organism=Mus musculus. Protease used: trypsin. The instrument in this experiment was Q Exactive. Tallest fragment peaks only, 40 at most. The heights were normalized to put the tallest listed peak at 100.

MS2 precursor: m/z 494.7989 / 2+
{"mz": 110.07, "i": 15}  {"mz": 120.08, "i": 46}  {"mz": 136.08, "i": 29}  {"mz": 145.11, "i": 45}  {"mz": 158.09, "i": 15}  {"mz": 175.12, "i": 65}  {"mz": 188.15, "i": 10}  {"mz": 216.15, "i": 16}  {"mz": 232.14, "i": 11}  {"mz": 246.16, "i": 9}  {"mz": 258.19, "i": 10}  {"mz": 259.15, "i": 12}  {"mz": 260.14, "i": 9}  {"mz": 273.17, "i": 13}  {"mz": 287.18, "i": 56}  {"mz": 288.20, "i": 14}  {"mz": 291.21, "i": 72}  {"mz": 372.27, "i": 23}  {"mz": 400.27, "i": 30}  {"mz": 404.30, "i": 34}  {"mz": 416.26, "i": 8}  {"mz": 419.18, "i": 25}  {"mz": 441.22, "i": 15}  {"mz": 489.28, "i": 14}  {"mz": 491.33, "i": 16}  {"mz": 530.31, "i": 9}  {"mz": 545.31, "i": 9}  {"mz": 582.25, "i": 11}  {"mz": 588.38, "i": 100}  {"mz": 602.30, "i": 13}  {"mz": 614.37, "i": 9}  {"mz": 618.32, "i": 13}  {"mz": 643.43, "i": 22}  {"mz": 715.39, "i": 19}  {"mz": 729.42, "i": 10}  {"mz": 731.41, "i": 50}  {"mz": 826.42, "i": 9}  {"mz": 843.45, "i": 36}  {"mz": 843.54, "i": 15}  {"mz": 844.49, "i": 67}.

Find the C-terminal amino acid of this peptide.
Arginine (R).

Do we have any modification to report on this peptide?
Yes, the peptide bears an iTRAQ 4-plex tag on the N-terminus.

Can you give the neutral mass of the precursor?
987.583 Da [(m/z − 1.00728) × 2].

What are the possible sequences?
(itraq4)-ILENSIR (0.99)

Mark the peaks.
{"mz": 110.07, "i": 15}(none)  {"mz": 120.08, "i": 46}(none)  {"mz": 136.08, "i": 29}(none)  {"mz": 145.11, "i": 45}(whole tag)  {"mz": 158.09, "i": 15}(y1-NH3)  {"mz": 175.12, "i": 65}(y1)  {"mz": 188.15, "i": 10}(none)  {"mz": 216.15, "i": 16}(none)  {"mz": 232.14, "i": 11}(none)  {"mz": 246.16, "i": 9}(none)  {"mz": 258.19, "i": 10}(b1)  {"mz": 259.15, "i": 12}(none)  {"mz": 260.14, "i": 9}(none)  {"mz": 273.17, "i": 13}(none)  {"mz": 287.18, "i": 56}(none)  {"mz": 288.20, "i": 14}(y2)  {"mz": 291.21, "i": 72}(none)  {"mz": 372.27, "i": 23}(none)  {"mz": 400.27, "i": 30}(none)  {"mz": 404.30, "i": 34}(none)  {"mz": 416.26, "i": 8}(none)  {"mz": 419.18, "i": 25}(none)  {"mz": 441.22, "i": 15}(none)  {"mz": 489.28, "i": 14}(y4)  {"mz": 491.33, "i": 16}(none)  {"mz": 530.31, "i": 9}(none)  {"mz": 545.31, "i": 9}(none)  {"mz": 582.25, "i": 11}(none)  {"mz": 588.38, "i": 100}(none)  {"mz": 602.30, "i": 13}(none)  {"mz": 614.37, "i": 9}(none)  {"mz": 618.32, "i": 13}(y5)  {"mz": 643.43, "i": 22}(none)  {"mz": 715.39, "i": 19}(none)  {"mz": 729.42, "i": 10}(none)  {"mz": 731.41, "i": 50}(y6)  {"mz": 826.42, "i": 9}(none)  {"mz": 843.45, "i": 36}(none)  {"mz": 843.54, "i": 15}(none)  {"mz": 844.49, "i": 67}(none).

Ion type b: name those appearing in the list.
b1.

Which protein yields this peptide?
Dynein, axonemal, heavy chain 6 (Dnah6, E9Q0B6), residues 3106 to 3112.

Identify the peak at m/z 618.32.
It is y5 at m/z 618.32: the last 5 residues (ENSIR), charge 1+.

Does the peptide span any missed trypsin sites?
None.